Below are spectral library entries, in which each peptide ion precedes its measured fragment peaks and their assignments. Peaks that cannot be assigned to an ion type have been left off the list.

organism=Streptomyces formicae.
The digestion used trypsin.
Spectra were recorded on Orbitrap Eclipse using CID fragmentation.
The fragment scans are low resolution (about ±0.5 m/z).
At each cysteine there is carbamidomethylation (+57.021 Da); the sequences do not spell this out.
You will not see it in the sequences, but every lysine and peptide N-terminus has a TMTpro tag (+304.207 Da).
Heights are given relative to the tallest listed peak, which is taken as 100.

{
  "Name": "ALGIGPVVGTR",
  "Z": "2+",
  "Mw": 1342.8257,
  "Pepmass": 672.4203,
  "ms2": [[376.26,58.15,"b1+"],[489.29,45.37,"b2+"],[546.26,29.07,"b3+"],[628.44,20.57,"y6+"],[631.47,16.88,"a4+"],[641.31,29.85,"b4-H2O+"],[659.51,45.15,"b4+"],[663.27,44.19,"prec-H2O++"],[685.44,54.85,"y7+"],[716.37,15.54,"b5+"],[855.48,72.91,"y9+"],[912.61,33.31,"b7+"],[968.60,100.00,"y10+"],[1011.66,31.58,"b8+"],[1169.80,13.62,"b10+"]]
}
Posterior probability: 0.99

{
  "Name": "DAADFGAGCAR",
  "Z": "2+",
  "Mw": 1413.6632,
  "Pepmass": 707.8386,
  "ms2": [[420.23,22.79,"b1+"],[463.15,2.41,"y4+"],[491.22,4.04,"b2+"],[562.33,4.80,"b3+"],[591.23,3.38,"y6+"],[677.39,87.16,"b4+"],[678.25,6.02,"b4+ isotope"],[698.73,7.01,"prec-H2O++"],[738.40,100.00,"y7+"],[824.44,4.54,"b5+"],[881.32,3.27,"b6+"],[952.42,7.15,"b7+"],[995.39,37.89,"y10+"],[996.41,5.38,"y10+ isotope"],[1009.47,2.37,"b8+"],[1169.51,5.51,"b9+"],[1240.46,5.87,"b10+"]]
}
Posterior probability: 0.99

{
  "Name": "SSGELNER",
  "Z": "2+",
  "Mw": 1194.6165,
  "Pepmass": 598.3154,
  "ms2": [[175.08,19.50,"y1+"],[392.27,13.10,"b1+"],[418.13,15.76,"y3+"],[531.30,45.54,"y4+"],[589.39,100.00,"prec-H2O++"],[665.38,54.49,"b4+"],[778.53,20.42,"b5+"],[892.48,11.42,"b6+"],[1021.53,44.19,"b7+"]]
}
Posterior probability: 0.99

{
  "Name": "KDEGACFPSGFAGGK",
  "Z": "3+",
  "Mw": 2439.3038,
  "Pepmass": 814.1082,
  "ms2": [[426.76,11.49,"b2++"],[508.32,7.73,"y2+"],[512.90,15.60,"y8++"],[565.34,31.05,"y3+"],[635.31,22.44,"b6++"],[636.42,31.91,"y4+"],[708.88,100.00,"b7++"],[709.50,41.75,"a1+"],[757.39,5.65,"b8++"],[783.50,10.85,"y5+"],[800.87,12.49,"b9++"],[829.36,8.01,"b10++"],[840.53,11.48,"y6+"],[902.97,27.59,"b11++"],[927.57,8.91,"y7+"],[938.50,28.42,"b12++"],[1024.58,55.47,"y8+"],[1025.61,22.25,"y8+ isotope"],[1109.61,5.95,"b5+"],[1171.62,8.24,"y9+"],[1269.60,6.53,"b6+"],[1416.72,12.43,"b7+"]]
}
Posterior probability: 0.99

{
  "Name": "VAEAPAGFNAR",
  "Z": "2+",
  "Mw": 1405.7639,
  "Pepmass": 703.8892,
  "ms2": [[376.28,19.26,"a1+"],[404.29,68.11,"b1+"],[475.34,12.47,"b2+"],[604.34,48.06,"b3+"],[647.37,19.31,"a4+"],[675.39,45.58,"b4+"],[694.99,46.02,"prec-H2O++"],[732.41,40.27,"y7+"],[803.40,56.56,"y8+"],[932.51,23.10,"y9+"],[1003.50,100.00,"y10+"],[1004.53,16.50,"y10+ isotope"],[1232.66,18.66,"b10+"]]
}
Posterior probability: 0.99